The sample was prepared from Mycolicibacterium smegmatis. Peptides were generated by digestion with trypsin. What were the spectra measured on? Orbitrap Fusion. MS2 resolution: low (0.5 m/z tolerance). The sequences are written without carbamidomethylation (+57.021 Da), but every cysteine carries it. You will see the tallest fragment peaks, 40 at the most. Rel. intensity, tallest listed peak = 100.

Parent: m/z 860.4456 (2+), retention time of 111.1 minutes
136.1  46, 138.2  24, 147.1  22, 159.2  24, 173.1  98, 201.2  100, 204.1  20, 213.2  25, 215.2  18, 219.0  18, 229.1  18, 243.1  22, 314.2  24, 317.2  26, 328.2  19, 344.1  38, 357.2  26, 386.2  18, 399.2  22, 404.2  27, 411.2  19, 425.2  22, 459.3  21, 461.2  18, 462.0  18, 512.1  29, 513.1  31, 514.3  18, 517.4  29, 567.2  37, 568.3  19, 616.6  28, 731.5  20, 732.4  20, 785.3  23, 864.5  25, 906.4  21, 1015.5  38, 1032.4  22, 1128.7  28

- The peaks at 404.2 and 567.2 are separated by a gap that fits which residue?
  Observed difference: 163.0. Matching residue: tyrosine (Y). Residue mass: 163.1.

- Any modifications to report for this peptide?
  Negative.

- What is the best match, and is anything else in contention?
  SLIDYLTEFAYASVK
Confidence in the match: secure

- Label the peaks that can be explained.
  [(147.1, "y1"), (404.2, "y4"), (567.2, "y5"), (785.3, "y7"), (1015.5, "y9"), (1128.7, "y10"), (201.2, "b2"), (314.2, "b3"), (229.1, "y2-NH3"), (386.2, "y4-H2O"), (411.2, "b4-H2O"), (173.1, "a2"), (136.1, "Imm-Y")]

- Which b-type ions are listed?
  b2 and b3.

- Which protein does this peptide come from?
  Transcriptional regulator, GntR family protein (MSMEG_3980, A0QZC9), residues 197 to 211.

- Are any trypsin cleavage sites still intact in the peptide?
  There are none.

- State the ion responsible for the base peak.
  The ion at m/z 201.2 is b2, corresponding to the first 2 residues (SL), charge 1+.